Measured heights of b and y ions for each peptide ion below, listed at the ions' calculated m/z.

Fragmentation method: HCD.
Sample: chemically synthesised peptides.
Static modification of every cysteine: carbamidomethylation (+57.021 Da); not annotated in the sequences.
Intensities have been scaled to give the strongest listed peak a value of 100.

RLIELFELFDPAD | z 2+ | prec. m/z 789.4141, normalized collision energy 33
#1 134.04 / 8.7% "y1"
#2 205.08 / 17.7% "y2"
#3 302.13 / 86.4% "y3"
#4 417.16 / 27.5% "y4"
#5 512.32 / 8.5% "b4"
#6 625.40 / 13.5% "b5"
#7 772.47 / 11.0% "b6"
#8 901.51 / 50.1% "b7"
#9 1014.60 / 21.3% "b8"
#10 1161.67 / 21.7% "b9"
#11 1276.69 / 100.0% "b10"

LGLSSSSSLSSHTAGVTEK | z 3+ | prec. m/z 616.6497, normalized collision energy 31
#1 147.11 / 17.3% "y1"
#2 171.11 / 25.9% "b2"
#3 276.16 / 7.7% "y2"
#4 284.20 / 13.6% "b3"
#5 371.23 / 5.5% "b4"
#6 377.20 / 15.5% "y3"
#7 465.24 / 2.3% "y9++"
#8 508.75 / 4.5% "y10++"
#9 533.29 / 9.1% "y5"
#10 565.30 / 7.3% "y11++"
#11 604.33 / 6.5% "y6"
#12 608.81 / 8.8% "y12++"
#13 652.33 / 19.1% "y13++"
#14 686.84 / 4.3% "b15++"
#15 695.84 / 25.4% "y14++"
#16 705.38 / 14.8% "y7"
#17 739.36 / 51.7% "y15++"
#18 782.88 / 100.0% "y16++"
#19 839.42 / 15.9% "y17++"
#20 842.44 / 8.8% "y8"
#21 867.93 / 48.2% "y18++"
#22 929.47 / 8.3% "y9"
#23 1016.50 / 20.4% "y10"
#24 1129.58 / 6.4% "y11"
#25 1216.62 / 3.8% "y12"
#26 1303.65 / 3.4% "y13"
#27 1390.68 / 2.5% "y14"

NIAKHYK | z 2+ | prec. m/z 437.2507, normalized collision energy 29
#1 147.11 / 14.1% "y1"
#2 228.13 / 23.5% "b2"
#3 299.17 / 5.8% "b3"
#4 310.18 / 18.5% "y2"
#5 323.69 / 4.4% "y5++"
#6 380.23 / 13.9% "y6++"
#7 447.24 / 31.5% "y3"
#8 564.33 / 2.2% "b5"
#9 575.33 / 13.3% "y4"
#10 646.37 / 100.0% "y5"
#11 727.39 / 4.9% "b6"
#12 759.45 / 6.1% "y6"

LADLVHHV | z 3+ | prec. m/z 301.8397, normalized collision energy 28
#1 118.09 / 4.1% "y1"
#2 185.13 / 5.1% "b2"
#3 196.61 / 0.9% "y3++"
#4 246.14 / 3.0% "y4++"
#5 255.15 / 100.0% "y2"
#6 300.16 / 19.7% "b3"
#7 302.68 / 12.0% "y5++"
#8 360.20 / 13.1% "y6++"
#9 392.20 / 64.7% "y3"
#10 395.71 / 4.8% "y7++"
#11 491.27 / 35.4% "y4"
#12 604.36 / 18.1% "y5"
#13 719.38 / 14.6% "y6"

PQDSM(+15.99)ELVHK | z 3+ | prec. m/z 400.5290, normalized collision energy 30
#1 147.11 / 100.0% "y1"
#2 226.12 / 45.0% "b2"
#3 284.17 / 45.9% "y2"
#4 341.15 / 21.7% "b3"
#5 383.24 / 51.5% "y3"
#6 428.18 / 47.6% "b4"
#7 496.32 / 24.1% "y4"
#8 625.37 / 21.8% "y5"